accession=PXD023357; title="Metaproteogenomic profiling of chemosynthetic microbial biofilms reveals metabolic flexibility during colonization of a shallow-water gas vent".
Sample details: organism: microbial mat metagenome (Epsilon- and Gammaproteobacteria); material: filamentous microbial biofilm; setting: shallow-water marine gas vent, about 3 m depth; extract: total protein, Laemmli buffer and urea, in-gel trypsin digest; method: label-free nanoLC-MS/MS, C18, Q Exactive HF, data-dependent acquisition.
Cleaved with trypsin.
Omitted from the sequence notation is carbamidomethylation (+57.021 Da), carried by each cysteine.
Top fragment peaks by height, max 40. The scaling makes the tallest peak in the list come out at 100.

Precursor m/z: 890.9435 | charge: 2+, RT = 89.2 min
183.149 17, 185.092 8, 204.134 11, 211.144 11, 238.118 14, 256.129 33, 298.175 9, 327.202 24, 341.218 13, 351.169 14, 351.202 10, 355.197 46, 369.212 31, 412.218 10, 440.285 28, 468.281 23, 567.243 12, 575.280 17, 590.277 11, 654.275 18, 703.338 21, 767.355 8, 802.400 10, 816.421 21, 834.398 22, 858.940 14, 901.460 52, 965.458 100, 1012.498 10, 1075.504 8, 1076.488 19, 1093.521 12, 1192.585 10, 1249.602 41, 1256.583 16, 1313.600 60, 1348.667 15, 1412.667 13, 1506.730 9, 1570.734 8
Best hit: IPSAVGYQPTLASEM[+31.9898]GK (85%)
Modifications: dioxidation on M15
Formula: C77H125N19O27S
Calculated monoisotopic mass: 1779.8713 Da
Precursor mass error: +0.6 ppm
Explained intensity: 71%
Cleavages seen: 11 of 16
Measured neutral mass: 1779.872 Da
Assignments: 183.149 -> a2+, 185.092 -> int. PS, 204.134 -> y2+, 211.144 -> b2+, 238.118 -> int. PSA-H2O, 256.129 -> int. PSA, 298.175 -> b3+, 341.218 -> a4+, 351.202 -> b4-H2O+, 355.197 -> int. PSAV, 369.212 -> b4+, 412.218 -> int. PSAVG, 440.285 -> a5+, 468.281 -> b5+, 575.280 -> int. PSAVGY, 654.275 -> y6+, 767.355 -> y7+, 816.421 -> b8+, 834.398 -> y16++, 965.458 -> y9+, 1075.504 -> y10-H2O+, 1076.488 -> y10-NH3+, 1093.521 -> y10+, 1256.583 -> y11+, 1313.600 -> y12+, 1412.667 -> y13+, 1570.734 -> y15+